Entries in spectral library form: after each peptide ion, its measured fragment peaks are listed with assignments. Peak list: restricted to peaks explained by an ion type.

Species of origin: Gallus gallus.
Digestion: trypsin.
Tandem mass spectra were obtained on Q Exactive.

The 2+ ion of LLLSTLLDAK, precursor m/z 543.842
199.18 | 100.0 (a2);
227.18 | 54.5 (b2);
860.51 | 51.5 (y8);
747.43 | 35.9 (y7);
129.10 | 28.7 (y1-H2O);
147.11 | 23.7 (y1);
218.15 | 21.1 (y2);
333.18 | 19.8 (y3);
284.16 | 16.4 (int(LST-H2O));
446.26 | 12.4 (y4);
660.39 | 10.0 (y6);
559.35 | 7.2 (y5);
415.25 | 6.8 (int(LLST));
302.17 | 6.5 (int(LST));
842.50 | 6.0 (y8-H2O);
300.15 | 3.2 (int(LDA))
Est. probability: 99%